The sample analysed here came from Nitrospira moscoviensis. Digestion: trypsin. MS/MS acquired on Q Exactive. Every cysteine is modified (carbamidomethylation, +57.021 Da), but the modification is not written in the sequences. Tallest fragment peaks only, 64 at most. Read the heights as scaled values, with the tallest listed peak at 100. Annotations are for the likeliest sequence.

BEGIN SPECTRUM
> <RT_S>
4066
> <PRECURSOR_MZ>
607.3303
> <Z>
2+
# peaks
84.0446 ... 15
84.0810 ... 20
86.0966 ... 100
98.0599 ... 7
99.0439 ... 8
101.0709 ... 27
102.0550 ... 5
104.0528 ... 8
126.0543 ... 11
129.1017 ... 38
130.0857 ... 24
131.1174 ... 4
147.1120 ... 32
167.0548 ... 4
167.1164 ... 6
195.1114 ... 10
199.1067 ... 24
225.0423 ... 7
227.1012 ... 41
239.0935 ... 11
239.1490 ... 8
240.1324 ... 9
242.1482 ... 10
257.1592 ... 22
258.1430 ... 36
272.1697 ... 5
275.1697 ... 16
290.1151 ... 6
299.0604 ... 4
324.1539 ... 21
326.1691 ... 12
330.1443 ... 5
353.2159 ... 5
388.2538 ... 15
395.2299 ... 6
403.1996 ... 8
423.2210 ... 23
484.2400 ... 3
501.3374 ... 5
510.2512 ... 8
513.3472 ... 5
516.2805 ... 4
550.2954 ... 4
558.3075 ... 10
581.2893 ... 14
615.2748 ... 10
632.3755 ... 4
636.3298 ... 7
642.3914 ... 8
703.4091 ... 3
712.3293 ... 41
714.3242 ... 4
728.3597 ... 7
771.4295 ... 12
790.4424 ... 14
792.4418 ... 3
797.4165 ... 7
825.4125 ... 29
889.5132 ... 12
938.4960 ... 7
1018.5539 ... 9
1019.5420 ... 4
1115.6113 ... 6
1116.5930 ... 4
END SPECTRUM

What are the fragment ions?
{"a1": 84.0446, "imm(K-NH3)": 84.0810, "imm(L/I)": 86.0966, "y1-H2O": 98.0599, "imm(Q)": 101.0709, "imm(E)": 102.0550, "y2": 272.1697, "b3": 330.1443, "y4": 513.3472, "y5": 642.3914, "y6": 771.4295}

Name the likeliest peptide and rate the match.
[Gln->pyro-Glu]-QFALEELKRP - confident, 99%

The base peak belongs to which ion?
m/z 86.0966 is identified as imm(L/I), representing the immonium ion of leucine or isoleucine.

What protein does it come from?
Uncharacterized protein (NITMOv2_3355, A0A0K2GGJ7), residues 221 to 230.